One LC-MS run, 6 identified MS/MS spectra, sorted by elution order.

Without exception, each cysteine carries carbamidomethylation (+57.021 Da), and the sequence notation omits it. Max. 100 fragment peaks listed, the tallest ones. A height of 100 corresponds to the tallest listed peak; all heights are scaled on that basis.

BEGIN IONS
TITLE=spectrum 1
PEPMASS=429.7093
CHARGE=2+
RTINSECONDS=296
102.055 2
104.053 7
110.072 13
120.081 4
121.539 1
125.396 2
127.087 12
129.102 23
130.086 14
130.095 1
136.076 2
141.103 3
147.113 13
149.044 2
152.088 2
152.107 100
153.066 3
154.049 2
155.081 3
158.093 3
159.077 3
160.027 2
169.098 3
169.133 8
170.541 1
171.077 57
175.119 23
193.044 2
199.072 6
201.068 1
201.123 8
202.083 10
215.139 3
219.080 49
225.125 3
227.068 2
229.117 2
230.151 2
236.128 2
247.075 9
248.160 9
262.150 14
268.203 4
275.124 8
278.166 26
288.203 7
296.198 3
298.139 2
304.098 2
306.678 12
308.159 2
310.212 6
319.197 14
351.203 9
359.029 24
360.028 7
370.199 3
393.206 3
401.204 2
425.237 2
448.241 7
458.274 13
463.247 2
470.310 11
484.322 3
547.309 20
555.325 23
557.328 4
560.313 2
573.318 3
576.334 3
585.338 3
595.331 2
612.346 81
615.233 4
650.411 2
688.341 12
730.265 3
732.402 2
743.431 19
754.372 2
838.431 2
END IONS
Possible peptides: {"DMGPK[Crotonyl]SR": 0.99}
Theoretical neutral mass: 857.4065 Da | Neutral mass: 857.404 Da | Residues the ladder does not order: D1-M2
Peak annotations: 104.053 is imm M; 158.093 is y1-NH3; 175.119 is y1; 219.080 is a2; 247.075 is b2; 262.150 is y2; 278.166 is y4(2+); 304.098 is b3; 306.678 is y5(2+); 351.203 is int. GPK[Crotonyl]; 458.274 is y3; 555.325 is y4; 612.346 is y5

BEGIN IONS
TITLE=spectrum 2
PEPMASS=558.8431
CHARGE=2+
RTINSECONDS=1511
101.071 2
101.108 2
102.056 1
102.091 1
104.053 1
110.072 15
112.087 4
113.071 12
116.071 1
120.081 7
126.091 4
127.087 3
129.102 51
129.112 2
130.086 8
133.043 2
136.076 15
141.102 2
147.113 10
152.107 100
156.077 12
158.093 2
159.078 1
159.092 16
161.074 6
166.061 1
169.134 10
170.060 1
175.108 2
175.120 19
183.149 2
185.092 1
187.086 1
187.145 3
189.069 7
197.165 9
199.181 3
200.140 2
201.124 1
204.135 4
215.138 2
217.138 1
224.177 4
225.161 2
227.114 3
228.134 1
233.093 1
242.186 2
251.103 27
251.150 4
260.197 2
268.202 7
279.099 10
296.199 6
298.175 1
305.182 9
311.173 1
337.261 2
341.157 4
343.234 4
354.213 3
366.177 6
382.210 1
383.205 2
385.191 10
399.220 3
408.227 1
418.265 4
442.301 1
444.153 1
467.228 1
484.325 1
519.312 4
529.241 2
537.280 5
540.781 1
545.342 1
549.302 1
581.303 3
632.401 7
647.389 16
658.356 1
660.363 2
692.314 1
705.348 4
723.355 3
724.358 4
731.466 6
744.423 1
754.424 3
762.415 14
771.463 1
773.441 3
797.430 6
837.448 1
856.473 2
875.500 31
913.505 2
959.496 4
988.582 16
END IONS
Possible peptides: {"KLLDYLK[Crotonyl]R": 0.99}
Theoretical neutral mass: 1115.6703 Da | Neutral mass: 1115.672 Da | Residues the ladder does not order: L6-K7
Peak annotations: 101.108 is a1; 112.087 is imm R-NH3; 129.112 is imm R; 136.076 is imm Y; 158.093 is y1-NH3; 175.120 is y1; 224.177 is b2-H2O; 225.161 is b2-NH3; 242.186 is b2; 337.261 is b3-H2O; 354.213 is y2-NH3; 484.325 is y3; 647.389 is y4; 762.415 is y5; 875.500 is y6; 988.582 is y7

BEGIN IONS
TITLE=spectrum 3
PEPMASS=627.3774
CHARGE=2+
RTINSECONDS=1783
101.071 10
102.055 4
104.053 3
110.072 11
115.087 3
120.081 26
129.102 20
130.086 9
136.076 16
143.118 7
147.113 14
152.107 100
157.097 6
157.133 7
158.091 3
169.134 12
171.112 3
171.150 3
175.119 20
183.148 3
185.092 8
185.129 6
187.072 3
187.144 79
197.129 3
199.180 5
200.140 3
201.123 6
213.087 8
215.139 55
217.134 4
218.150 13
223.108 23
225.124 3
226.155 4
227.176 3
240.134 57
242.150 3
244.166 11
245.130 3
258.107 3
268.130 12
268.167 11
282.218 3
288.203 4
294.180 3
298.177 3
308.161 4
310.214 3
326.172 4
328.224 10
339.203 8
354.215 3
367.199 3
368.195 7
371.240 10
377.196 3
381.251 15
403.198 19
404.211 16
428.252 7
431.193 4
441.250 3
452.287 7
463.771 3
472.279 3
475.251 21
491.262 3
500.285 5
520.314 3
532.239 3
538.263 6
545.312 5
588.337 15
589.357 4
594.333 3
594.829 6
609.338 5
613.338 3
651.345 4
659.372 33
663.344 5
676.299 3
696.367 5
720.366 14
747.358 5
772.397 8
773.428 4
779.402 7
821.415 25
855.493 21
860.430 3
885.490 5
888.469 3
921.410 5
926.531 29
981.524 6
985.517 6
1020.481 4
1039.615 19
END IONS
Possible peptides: {"TLLAK[Crotonyl]AIAGEAK": 0.99}
Theoretical neutral mass: 1252.7391 Da | Neutral mass: 1252.740 Da | Residues the ladder does not order: T1-L2, G9-E10
Peak annotations: 102.055 is imm E; 129.102 is y1-H2O; 130.086 is y1-NH3; 147.113 is y1; 187.144 is a2; 197.129 is b2-H2O; 200.140 is y2-H2O; 201.123 is y2-NH3; 215.139 is b2; 218.150 is y2; 242.150 is int. IAG; 258.107 is int. AGE; 310.214 is b3-H2O; 328.224 is b3; 339.203 is int. AK[Crotonyl]A; 381.251 is b4-H2O; 404.211 is y4; 428.252 is y8(2+); 452.287 is int. LAK[Crotonyl]A; 463.771 is y9(2+); 475.251 is y5; 520.314 is y10(2+); 588.337 is y6; 659.372 is y7; 855.493 is y8; 926.531 is y9; 1039.615 is y10

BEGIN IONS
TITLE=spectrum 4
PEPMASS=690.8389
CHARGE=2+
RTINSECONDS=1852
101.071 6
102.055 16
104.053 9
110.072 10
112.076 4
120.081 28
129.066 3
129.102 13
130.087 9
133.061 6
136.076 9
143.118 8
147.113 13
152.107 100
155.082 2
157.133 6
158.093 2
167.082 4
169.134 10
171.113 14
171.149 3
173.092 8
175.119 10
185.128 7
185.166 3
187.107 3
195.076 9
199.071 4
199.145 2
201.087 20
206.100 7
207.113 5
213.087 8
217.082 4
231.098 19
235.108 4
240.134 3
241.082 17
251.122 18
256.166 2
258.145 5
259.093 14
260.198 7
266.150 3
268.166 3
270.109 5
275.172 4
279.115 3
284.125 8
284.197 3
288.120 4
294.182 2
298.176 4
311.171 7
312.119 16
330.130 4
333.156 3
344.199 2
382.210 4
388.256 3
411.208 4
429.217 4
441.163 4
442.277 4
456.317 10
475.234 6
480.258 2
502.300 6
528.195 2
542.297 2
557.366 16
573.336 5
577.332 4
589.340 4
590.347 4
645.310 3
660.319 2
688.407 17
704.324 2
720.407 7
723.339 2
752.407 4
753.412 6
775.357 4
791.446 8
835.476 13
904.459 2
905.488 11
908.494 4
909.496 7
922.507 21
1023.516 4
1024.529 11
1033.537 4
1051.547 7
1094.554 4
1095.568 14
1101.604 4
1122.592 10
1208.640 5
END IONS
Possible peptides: {"EEAESFMTK[Crotonyl]LK": 0.99}
Theoretical neutral mass: 1379.6643 Da | Neutral mass: 1379.663 Da | Residues the ladder does not order: none
Peak annotations: 102.055 is a1; 104.053 is imm M; 120.081 is imm F; 129.102 is y1-H2O; 130.087 is y1-NH3; 147.113 is y1; 231.098 is a2; 241.082 is b2-H2O; 259.093 is b2; 260.198 is y2; 270.109 is int. AES-H2O; 288.120 is int. AES; 312.119 is b3-H2O; 330.130 is b3; 411.208 is int. MTK[Crotonyl]-H2O; 429.217 is int. MTK[Crotonyl]; 441.163 is b4-H2O; 456.317 is y3; 528.195 is b5-H2O; 542.297 is int. MTK[Crotonyl]L; 557.366 is y4; 688.407 is y5; 835.476 is y6; 905.488 is y7-NH3; 922.507 is y7; 1033.537 is y8-H2O; 1051.547 is y8; 1122.592 is y9

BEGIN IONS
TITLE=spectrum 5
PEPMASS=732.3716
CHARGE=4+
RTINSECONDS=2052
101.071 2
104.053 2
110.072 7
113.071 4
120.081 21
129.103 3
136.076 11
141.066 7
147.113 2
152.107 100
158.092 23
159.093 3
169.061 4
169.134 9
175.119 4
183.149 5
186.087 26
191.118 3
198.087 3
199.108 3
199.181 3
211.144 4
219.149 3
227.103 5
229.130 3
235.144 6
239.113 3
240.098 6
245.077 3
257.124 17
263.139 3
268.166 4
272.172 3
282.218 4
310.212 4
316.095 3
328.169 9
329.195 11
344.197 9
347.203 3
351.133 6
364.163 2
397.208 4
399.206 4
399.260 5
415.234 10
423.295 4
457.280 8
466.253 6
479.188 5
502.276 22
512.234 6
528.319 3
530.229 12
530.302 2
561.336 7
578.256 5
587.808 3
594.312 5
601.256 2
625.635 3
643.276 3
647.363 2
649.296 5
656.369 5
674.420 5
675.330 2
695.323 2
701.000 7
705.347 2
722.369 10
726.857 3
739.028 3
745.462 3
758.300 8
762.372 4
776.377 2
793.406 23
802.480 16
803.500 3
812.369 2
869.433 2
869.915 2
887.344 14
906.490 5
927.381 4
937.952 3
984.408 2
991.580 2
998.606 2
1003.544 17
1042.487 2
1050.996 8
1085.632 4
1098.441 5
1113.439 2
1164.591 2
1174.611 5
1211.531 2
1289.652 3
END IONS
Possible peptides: {"NAAFK[Crotonyl]LLPEHDVAYDGNPLAQQHGPR": 0.99}
Theoretical neutral mass: 2925.4522 Da | Neutral mass: 2925.457 Da | Residues the ladder does not order: N1-A2, F4-L7, P8-E9, H10-V12, Y14-D15, G16-N17
Peak annotations: 101.071 is imm Q; 110.072 is imm H; 120.081 is imm F; 136.076 is imm Y; 158.092 is a2; 169.061 is b2-NH3; 175.119 is y1; 183.149 is int. LP-CO; 186.087 is b2; 199.108 is int. PE-CO; 211.144 is int. LP; 227.103 is int. PE; 229.130 is a3; 239.113 is b3-H2O; 240.098 is b3-NH3; 257.124 is b3; 272.172 is y2; 282.218 is int. K[Crotonyl]L-CO; 310.212 is int. K[Crotonyl]L; 329.195 is y3; 344.197 is int. FK[Crotonyl]; 364.163 is int. PEH; 397.208 is y7(2+); 415.234 is int. AFK[Crotonyl]; 423.295 is int. K[Crotonyl]LL; 457.280 is int. FK[Crotonyl]L; 466.253 is y4; 479.188 is int. PEHD; 502.276 is y9(2+); 528.319 is int. AFK[Crotonyl]L; 578.256 is int. PEHDV; 587.808 is y11(2+); 594.312 is y5; 625.635 is y17(3+); 649.296 is int. PEHDVA; 701.000 is y19(3+); 705.347 is y6-NH3; 722.369 is y6; 726.857 is y13(2+); 762.372 is y14(2+); 793.406 is y7; 906.490 is y8; 937.952 is y17(2+); 1003.544 is y9; 1042.487 is y19-NH3(2+); 1050.996 is y19(2+); 1174.611 is y11

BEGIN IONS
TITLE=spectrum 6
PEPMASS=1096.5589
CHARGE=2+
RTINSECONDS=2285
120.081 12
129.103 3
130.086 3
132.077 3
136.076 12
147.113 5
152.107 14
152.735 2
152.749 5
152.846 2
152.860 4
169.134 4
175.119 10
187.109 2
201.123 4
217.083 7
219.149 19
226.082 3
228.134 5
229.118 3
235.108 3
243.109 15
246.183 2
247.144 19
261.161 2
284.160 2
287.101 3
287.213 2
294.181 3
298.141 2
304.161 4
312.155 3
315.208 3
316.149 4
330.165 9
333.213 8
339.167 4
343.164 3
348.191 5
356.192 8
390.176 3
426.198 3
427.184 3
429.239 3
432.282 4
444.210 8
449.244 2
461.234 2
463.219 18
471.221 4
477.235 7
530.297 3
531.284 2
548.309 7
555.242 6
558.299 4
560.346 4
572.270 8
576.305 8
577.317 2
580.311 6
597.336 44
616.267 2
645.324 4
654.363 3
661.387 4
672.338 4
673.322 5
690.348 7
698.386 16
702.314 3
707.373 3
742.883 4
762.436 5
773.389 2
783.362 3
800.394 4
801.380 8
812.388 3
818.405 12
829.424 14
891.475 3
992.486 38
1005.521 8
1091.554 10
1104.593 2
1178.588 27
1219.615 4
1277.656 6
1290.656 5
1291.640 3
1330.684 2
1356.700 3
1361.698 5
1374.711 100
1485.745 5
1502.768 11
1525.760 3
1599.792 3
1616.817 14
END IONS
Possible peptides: {"FVTDLNQPVSVYMTPK[Crotonyl]ER": 0.99}
Theoretical neutral mass: 2191.0983 Da | Neutral mass: 2191.103 Da | Residues the ladder does not order: F1-V2, P15-K16
Peak annotations: 120.081 is imm F; 136.076 is imm Y; 175.119 is y1; 187.109 is int. VS; 201.123 is int. VT; 217.083 is int. TD; 219.149 is a2; 228.134 is int. LN; 229.118 is int. DL; 243.109 is int. NQ; 247.144 is b2; 284.160 is int. PVS; 294.181 is int. PK[Crotonyl]; 298.141 is int. VTD-H2O; 304.161 is y2; 312.155 is int. TDL-H2O; 316.149 is int. VTD; 330.165 is int. TDL; 343.164 is int. DLN; 348.191 is b3; 356.192 is int. LNQ; 444.210 is int. TDLN; 463.219 is b4; 471.221 is int. DLNQ; 548.309 is a5; 576.305 is b5; 580.311 is y4-NH3; 597.336 is y4; 672.338 is b6-H2O; 673.322 is b6-NH3; 690.348 is b6; 698.386 is y5; 742.883 is y12-H2O(2+); 800.394 is b7-H2O; 801.380 is b7-NH3; 818.405 is b7; 829.424 is y6; 992.486 is y7; 1091.554 is y8; 1178.588 is y9; 1277.656 is y10; 1356.700 is y11-H2O; 1374.711 is y11; 1485.745 is y12-NH3; 1502.768 is y12; 1599.792 is y13-NH3; 1616.817 is y13

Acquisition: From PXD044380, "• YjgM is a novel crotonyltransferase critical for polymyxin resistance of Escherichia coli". The biological material was derived from Escherichia coli. Whole-cell protein digested with trypsin; crotonyl-lysine peptides enriched with anti-crotonyl resin; nanoLC on a 15 cm C18 column with a 40 min gradient; NSI Q Exactive Plus MS/MS. Conditions of this sample: material: whole-cell protein; genotype: wild type; extract: crotonyl-lysine peptide enrichment. The protein sample was treated with trypsin for digestion. Fragmentation technique: HCD.